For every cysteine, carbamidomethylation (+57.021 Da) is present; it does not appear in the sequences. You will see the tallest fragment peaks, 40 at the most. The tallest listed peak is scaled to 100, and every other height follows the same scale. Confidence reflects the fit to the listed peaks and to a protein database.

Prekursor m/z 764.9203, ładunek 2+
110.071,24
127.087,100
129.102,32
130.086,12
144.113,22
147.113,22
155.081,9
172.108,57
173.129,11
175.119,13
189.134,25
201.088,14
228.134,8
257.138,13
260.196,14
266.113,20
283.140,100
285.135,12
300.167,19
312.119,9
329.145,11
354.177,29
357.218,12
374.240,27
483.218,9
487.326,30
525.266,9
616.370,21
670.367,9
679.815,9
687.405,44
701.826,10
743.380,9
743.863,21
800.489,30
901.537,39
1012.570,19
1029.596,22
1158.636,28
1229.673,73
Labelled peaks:
- 129.10: y1-H2O+
- 130.09: y1-NH3+
- 144.11: a1+
- 147.11: y1+
- 201.09: internal AE
- 228.13: internal LN
- 260.20: y2+
- 283.14: b2-NH3+
- 300.17: b2+
- 329.15: internal QAE
- 354.18: b3-NH3+
- 357.22: y3-NH3+
- 374.24: y3+
- 483.22: b4-NH3+
- 487.33: y4+
- 616.37: y5+
- 687.41: y6+
- 800.49: y7+
- 901.54: y8+
- 1012.57: y9-NH3+
- 1029.60: y9+
- 1158.64: y10+
- 1229.67: y11+
Ranked matches:
1. K(+43.01)QAEQTLAELNIK | 0.50
2. (+43.01)-KQAEQTLAELNIK | 0.40
Observed mass: 1527.826 Da

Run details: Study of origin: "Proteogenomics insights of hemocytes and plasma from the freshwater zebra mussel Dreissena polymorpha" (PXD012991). The sample is from Dreissena polymorpha. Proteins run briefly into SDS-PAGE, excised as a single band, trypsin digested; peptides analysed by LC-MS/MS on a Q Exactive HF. Digest: trypsin.